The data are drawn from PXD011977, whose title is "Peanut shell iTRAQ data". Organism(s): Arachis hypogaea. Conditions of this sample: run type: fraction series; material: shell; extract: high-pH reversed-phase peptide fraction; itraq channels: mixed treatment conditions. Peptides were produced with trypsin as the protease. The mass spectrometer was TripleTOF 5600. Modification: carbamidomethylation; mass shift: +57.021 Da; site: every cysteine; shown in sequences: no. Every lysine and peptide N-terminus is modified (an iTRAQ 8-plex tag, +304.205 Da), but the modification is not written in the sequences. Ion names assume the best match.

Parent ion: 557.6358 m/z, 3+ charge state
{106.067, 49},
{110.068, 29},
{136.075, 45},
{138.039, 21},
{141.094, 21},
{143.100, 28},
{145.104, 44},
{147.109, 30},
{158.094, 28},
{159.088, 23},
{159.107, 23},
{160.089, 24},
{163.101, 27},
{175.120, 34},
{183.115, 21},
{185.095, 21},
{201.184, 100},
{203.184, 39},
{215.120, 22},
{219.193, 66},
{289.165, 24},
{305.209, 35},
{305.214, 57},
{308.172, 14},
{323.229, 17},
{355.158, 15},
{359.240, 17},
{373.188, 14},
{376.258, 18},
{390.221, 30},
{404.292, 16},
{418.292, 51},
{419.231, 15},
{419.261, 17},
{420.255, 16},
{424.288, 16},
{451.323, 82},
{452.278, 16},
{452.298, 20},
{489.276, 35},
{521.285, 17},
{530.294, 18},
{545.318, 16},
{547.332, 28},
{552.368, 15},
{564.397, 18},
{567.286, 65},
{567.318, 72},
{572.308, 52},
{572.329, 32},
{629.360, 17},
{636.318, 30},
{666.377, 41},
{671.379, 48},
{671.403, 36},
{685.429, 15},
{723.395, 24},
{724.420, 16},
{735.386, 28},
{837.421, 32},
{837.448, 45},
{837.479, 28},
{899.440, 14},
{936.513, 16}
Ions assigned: y1-NH3 158.094, y1 175.120, y3 289.165, cleaved tag 305.214, y4-NH3 373.188, a1 424.288, b1 452.278, y5 489.276, b2 567.318, y6 636.318, b3 666.377, b4 723.395, y7 735.386, b5 837.448, b6 936.513
Best match: FDVGNVVM(+15.99)VTGGR
Estimated probability: 0.99
PTMs: oxidation on M8
Molecular formula: C65[13C]7H119N20[15N]O22S
Calculated monoisotopic mass: 1669.8764 Da
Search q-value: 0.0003
Precursor neutral mass: 1669.886 Da
Order taken from the database: V9-T10